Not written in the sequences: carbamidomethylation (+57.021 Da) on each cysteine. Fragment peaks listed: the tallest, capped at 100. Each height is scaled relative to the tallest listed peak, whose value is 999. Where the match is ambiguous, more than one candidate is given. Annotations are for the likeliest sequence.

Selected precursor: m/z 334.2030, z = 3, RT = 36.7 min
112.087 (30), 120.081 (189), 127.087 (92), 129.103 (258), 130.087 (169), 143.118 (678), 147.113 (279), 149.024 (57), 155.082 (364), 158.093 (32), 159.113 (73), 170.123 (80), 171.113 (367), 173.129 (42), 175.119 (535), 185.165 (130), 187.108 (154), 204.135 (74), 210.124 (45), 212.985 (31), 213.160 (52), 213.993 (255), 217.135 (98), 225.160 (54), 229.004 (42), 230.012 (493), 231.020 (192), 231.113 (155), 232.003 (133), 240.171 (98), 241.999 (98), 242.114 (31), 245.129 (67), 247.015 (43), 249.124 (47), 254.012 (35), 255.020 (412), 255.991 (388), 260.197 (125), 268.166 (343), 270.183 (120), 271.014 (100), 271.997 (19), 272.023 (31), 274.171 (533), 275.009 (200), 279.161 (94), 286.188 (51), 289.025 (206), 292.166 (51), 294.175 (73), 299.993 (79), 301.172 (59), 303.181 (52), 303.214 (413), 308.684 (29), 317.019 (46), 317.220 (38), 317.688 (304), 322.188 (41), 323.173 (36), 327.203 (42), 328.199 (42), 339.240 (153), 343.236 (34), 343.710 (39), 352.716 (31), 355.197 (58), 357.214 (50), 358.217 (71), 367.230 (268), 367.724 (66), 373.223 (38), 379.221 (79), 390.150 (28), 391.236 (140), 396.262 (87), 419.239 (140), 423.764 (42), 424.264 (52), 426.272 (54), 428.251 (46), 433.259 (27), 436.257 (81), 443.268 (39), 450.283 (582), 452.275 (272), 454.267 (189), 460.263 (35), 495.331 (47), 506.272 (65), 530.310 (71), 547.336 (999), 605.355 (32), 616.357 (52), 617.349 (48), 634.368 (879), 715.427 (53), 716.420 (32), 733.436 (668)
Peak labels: {"175.12": "y1+ +R", "303.21": "y2+ +K", "450.28": "y3+ +F", "547.34": "y4+ +P", "274.17": "y4++", "634.37": "y5+ +S", "317.69": "y5++", "733.44": "y6+ +V", "423.76": "y7++ +I", "452.28": "y8++ +G", "155.08": "b2+ +PG", "268.17": "b3+ +I", "367.23": "b4+ +V", "454.27": "b5+ +S", "158.09": "y1-NH3+", "286.19": "y2-NH3+", "433.26": "y3-NH3+", "530.31": "y4-NH3+", "616.36": "y5-H2O+", "308.68": "y5-H2O++", "715.43": "y6-H2O+", "358.22": "y6-H2O++", "443.27": "y8-H2O++", "436.26": "b5-H2O+", "127.09": "a2+", "240.17": "a3+", "339.24": "a4+", "426.27": "a5+", "328.20": "precursor-H2O+++", "143.12": "internal GI-CO", "159.11": "internal VS-CO", "171.11": "internal GI", "185.17": "internal IV-CO", "187.11": "internal VS", "213.16": "internal IV", "217.14": "internal PF-CO", "245.13": "internal PF", "270.18": "internal GIV", "357.21": "internal GIVS", "373.22": "internal PFK", "112.09": "immonium R-NH3", "120.08": "immonium F"}
Assignment: PGIVSPFKR
P(correct): 99%
Competing matches: none found
Mods: none | Formula: C47H77N13O11 | Calculated mass: 999.5866 Da | Explained intensity: 62% | Source protein: Cerebral cavernous malformations 2 protein (CCM2, Q9BSQ5) | Protein's organism: Homo sapiens | Measured neutral mass: 999.587 Da

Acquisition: The analysed material came from Homo sapiens. Protease for the digest: trypsin. For these spectra the fragmentation method was HCD.